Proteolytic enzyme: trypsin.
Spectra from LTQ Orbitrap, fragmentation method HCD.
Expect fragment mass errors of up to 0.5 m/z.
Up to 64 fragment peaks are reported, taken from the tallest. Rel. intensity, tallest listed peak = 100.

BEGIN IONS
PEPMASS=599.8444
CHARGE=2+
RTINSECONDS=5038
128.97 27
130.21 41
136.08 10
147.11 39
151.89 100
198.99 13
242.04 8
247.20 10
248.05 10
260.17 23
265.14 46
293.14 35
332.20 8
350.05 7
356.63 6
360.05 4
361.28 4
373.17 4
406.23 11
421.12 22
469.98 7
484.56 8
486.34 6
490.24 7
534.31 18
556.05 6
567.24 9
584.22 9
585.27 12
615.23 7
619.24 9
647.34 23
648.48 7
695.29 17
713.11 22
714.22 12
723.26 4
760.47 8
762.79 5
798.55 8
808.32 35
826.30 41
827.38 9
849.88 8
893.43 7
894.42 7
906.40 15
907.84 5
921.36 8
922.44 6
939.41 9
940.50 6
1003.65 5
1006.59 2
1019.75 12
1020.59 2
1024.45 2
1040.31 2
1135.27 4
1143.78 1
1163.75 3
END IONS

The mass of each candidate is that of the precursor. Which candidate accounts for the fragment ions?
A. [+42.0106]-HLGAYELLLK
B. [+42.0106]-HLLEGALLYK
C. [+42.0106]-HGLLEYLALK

Answer A: [+42.0106]-HLGAYELLLK.

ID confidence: strong
Assignments: 128.97 (y1-H2O); 136.08 (imm. Y); 147.11 (y1); 151.89 (a1); 242.04 (y2-H2O); 260.17 (y2); 265.14 (a2); 293.14 (b2); 332.20 (b3-H2O); 350.05 (b3); 373.17 (y3); 421.12 (b4); 486.34 (y4); 584.22 (b5); 615.23 (y5); 695.29 (b6-H2O); 713.11 (b6); 714.22 (b6 iso1); 760.47 (y6-H2O); 808.32 (b7-H2O); 826.30 (b7); 827.38 (b7 iso1); 906.40 (y8); 921.36 (b8-H2O); 939.41 (b8); 940.50 (b8 iso1); 1019.75 (y9); 1020.59 (y9 iso1); 1024.45 (a9)